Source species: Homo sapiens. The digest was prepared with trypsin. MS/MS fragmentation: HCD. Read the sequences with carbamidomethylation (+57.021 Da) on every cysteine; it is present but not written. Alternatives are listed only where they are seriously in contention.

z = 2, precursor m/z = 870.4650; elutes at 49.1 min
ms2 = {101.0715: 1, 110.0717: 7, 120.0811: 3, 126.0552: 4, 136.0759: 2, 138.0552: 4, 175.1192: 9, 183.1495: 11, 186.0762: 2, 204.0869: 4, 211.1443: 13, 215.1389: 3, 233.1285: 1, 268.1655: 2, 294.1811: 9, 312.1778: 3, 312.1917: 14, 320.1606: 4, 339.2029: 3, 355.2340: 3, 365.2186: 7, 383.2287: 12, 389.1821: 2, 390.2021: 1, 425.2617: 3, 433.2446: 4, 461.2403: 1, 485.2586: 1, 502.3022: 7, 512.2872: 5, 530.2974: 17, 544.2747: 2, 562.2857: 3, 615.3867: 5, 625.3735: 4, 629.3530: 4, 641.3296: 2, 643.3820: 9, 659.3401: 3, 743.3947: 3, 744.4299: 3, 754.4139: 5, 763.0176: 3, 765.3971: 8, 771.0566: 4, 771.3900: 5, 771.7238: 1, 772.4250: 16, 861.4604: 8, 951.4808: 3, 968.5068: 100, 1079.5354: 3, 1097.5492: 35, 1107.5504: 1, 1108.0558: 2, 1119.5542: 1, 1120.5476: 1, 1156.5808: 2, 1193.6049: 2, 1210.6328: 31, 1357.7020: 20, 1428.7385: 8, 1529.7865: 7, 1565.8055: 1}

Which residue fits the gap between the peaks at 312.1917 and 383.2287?
The gap is 71.0370, which matches alanine (A), residue mass 71.0371.

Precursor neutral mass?
Computed: 1738.915 Da. Method: (m/z − 1.00728) × 2.

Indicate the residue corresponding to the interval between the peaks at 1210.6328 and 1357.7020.
A residue mass of 147.0684, that of phenylalanine (F), matches the observed gap of 147.0692.

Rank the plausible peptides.
PLTAFLEPQNGFLHR
Certainty: confident, 99%

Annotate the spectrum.
968.5068 y(8) | 1097.5492 y(9) | 1210.6328 y(10) | 1357.7020 y(11) | 530.2974 b(5) | 772.4250 b(7) | 312.1917 b(3) | 211.1443 b(2) | 383.2287 b(4) | 183.1495 a(2) | 643.3820 b(6) | 175.1192 y(1) | 294.1811 b(3)-H2O | 861.4604 precursor-H2O^2+ | 765.3971 y(13)^2+ | 365.2186 b(4)-H2O | 502.3022 a(5) | 110.0717 imm. H | 1529.7865 y(13) | 754.4139 b(7)-H2O | 615.3867 a(6) | 512.2872 b(5)-H2O | 433.2446 internal-LTAF | 320.1606 internal-TAF | 625.3735 b(6)-H2O | 629.3530 y(5) | 951.4808 y(8)-NH3 | 312.1778 y(2) | 120.0811 imm. F | 425.2617 y(3) | 743.3947 y(6) | 1079.5354 y(9)-H2O | 744.4299 a(7) | 215.1389 internal-LT | 355.2340 a(4) | 1193.6049 y(10)-NH3 | 101.0715 imm. Q | 390.2021 internal-FLE | 1565.8055 b(14) | 461.2403 internal-AFLE

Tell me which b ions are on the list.
b2, b3, b4, b5, b6, b7 and b14.

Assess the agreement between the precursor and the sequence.
The theoretical m/z is 870.4650, which gives an error of 0.0 ppm.

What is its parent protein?
Ras-responsive element-binding protein 1 (RREB1, Q92766), residues 858 to 872.

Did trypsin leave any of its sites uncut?
Missed cleavages: none.